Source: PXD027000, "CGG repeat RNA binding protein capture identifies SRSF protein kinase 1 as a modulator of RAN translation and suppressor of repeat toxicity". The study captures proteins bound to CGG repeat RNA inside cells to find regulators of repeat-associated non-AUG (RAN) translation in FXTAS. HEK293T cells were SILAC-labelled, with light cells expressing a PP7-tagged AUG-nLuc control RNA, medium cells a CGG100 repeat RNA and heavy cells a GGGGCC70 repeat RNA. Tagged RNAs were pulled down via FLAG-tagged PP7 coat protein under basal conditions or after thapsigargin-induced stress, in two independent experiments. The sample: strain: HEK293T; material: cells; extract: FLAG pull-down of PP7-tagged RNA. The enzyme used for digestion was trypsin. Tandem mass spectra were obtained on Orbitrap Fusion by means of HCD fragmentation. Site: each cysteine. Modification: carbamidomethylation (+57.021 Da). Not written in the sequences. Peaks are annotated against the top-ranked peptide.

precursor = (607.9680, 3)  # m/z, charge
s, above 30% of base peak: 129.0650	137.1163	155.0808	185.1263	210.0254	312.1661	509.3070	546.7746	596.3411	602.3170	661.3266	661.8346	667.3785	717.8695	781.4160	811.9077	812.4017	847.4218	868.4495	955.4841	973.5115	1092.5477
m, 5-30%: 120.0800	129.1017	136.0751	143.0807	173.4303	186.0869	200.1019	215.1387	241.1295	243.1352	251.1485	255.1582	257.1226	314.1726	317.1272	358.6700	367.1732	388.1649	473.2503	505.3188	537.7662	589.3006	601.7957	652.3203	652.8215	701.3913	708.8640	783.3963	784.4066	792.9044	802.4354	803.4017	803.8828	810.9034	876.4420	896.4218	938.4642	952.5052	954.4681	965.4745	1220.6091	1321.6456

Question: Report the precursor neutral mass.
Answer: 1820.882 Da, found by subtracting 1.00728 from the m/z and multiplying the difference by 3.

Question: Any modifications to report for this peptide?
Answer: Modified: yes (a heavy SILAC label on R18).

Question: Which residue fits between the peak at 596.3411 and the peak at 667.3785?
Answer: A gap of 71.0374 fits alanine (A), residue mass 71.0371.

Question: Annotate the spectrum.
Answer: y1 185.1263, y4 509.3070, y4++ 255.1582, y5 596.3411, y6 667.3785, y7 781.4160, y8 868.4495, y9 955.4841, y10 1092.5477, y10++ 546.7746, y11 1220.6091, y12 1321.6456, y12++ 661.3266, y13++ 717.8695, y14++ 783.3963, y15++ 811.9077, y16++ 847.4218, b2 129.0650, b3 200.1019, b4 257.1226, b5 388.1649, y9-NH3 938.4642, y10-H2O++ 537.7662, y11-H2O++ 601.7957, y12-H2O++ 652.3203, y12-NH3++ 652.8215, y13-H2O++ 708.8640, y15-NH3++ 803.4017, int(NA) 186.0869, int(IT) 215.1387, int(GAGM) 317.1272, int(TQH) 367.1732

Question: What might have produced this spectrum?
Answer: AGAGMITQHSSNASPINR(+10)
Match confidence: 0.99